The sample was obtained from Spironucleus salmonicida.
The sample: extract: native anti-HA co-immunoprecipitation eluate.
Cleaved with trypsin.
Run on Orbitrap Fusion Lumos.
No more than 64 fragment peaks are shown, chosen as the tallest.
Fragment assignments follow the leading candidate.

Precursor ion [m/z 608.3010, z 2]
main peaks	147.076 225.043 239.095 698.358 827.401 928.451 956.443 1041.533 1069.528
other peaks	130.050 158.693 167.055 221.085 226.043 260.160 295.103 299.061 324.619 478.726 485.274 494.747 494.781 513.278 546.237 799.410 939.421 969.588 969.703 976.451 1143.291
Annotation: 956.443 = b8; 1069.528 = b9; 827.401 = b7; 928.451 = a8; 1041.533 = a9; 147.076 = y1; 698.358 = b6; 130.050 = y1-17; 513.278 = b4; 260.160 = y2; 799.410 = a7; 478.726 = b8(2+); 939.421 = b8-17
Rank 1: IRNEGQEEIQ (high, 99%)
Molecular formula: C49H82N16O20
Matched intensity: 76%
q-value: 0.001
From protein: NADH oxidase (SS50377_14284, V6LLZ7)
Precursor neutral mass: 1214.587 Da